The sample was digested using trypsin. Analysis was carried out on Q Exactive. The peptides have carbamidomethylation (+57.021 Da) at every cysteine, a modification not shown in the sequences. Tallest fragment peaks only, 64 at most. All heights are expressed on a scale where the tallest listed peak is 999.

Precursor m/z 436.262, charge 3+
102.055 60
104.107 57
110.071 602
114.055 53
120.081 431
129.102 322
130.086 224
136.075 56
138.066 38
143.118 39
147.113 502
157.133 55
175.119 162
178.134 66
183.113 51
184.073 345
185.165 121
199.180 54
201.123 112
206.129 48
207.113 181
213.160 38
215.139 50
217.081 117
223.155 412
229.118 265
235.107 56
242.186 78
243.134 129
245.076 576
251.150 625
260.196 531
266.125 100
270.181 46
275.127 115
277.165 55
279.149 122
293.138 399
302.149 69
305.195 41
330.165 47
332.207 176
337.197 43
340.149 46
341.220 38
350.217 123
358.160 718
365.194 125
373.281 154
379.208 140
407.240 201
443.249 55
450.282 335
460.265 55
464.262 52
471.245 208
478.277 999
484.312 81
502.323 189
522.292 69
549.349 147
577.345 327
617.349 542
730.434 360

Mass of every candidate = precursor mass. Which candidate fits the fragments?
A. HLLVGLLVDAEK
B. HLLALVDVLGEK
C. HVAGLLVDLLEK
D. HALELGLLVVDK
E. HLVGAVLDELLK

E, that is, HLVGAVLDELLK. Matching the b and y ions to the spectrum gives 2 for A, 2 for B, 5 for C, 1 for D and 11 for E.

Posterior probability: 99%
Peaks accounted for:
| m/z | ion |
|---|---|
| 102.055 | imm. E |
| 110.071 | imm. H |
| 129.102 | y1-H2O |
| 130.086 | y1-NH3 |
| 147.113 | y1 |
| 185.165 | LV-CO internal |
| 201.123 | LD-CO internal |
| 213.160 | LV internal |
| 215.139 | EL-CO internal |
| 217.081 | DE-CO internal |
| 223.155 | a2 |
| 229.118 | LD internal |
| 242.186 | y2-H2O |
| 243.134 | EL internal |
| 245.076 | DE internal |
| 251.150 | b2 |
| 260.196 | y2 |
| 270.181 | LVG internal |
| 332.207 | b3-H2O |
| 340.149 | LDE-H2O internal |
| 341.220 | LVGA internal |
| 350.217 | b3 |
| 358.160 | LDE internal |
| 373.281 | y3 |
| 407.240 | b4 |
| 450.282 | a5 |
| 460.265 | b5-H2O |
| 471.245 | LDEL internal |
| 478.277 | b5 |
| 484.312 | y4-H2O |
| 502.323 | y4 |
| 549.349 | a6 |
| 577.345 | b6 |
| 617.349 | y5 |
| 730.434 | y6 |